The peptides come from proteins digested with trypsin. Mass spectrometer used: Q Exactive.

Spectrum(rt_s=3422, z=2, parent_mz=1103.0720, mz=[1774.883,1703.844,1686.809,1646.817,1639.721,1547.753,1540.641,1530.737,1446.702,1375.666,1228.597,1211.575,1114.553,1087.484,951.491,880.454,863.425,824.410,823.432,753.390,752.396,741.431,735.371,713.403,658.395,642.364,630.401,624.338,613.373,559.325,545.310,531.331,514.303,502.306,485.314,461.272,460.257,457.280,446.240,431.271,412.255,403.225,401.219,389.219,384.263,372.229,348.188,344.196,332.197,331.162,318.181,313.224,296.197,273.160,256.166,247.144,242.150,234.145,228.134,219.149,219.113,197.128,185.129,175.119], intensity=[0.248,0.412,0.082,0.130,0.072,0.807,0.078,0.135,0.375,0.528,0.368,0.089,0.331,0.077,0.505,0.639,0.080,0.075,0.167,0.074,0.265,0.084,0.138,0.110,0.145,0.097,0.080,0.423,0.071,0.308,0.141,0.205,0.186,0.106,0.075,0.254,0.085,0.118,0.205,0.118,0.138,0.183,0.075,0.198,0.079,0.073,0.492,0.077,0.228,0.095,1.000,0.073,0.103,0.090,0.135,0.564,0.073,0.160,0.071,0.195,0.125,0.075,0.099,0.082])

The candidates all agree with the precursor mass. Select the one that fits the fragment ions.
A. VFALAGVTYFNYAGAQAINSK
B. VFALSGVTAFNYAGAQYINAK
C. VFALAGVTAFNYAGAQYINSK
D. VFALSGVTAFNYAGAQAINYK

Choice C (VFALAGVTAFNYAGAQYINSK).

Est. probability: 99%
Labelled peaks:
b3: 318.18
y14: 1547.75
y8: 880.45
b2: 247.14
y12: 1375.67
y9: 951.49
y3: 348.19
y5: 624.34
y16: 1703.84
y13: 1446.70
y11: 1228.60
y10: 1114.55
b6: 559.33
y6: 752.40
y4: 461.27
y17: 1774.88
int. FAL: 332.20
a6: 531.33
a2: 219.15
y7: 823.43
y2: 234.15
b7: 658.40
y6-NH3: 735.37
y14-NH3: 1530.74
int. ALA: 256.17
y15: 1646.82
int. FA: 219.11
b4: 431.27
b5: 502.31
int. AL: 185.13
y3-NH3: 331.16
y11-NH3: 1211.58
b8-H2O: 741.43
y16-NH3: 1686.81
y8-NH3: 863.43
a7: 630.40
int. LAG: 242.15
int. IN: 228.13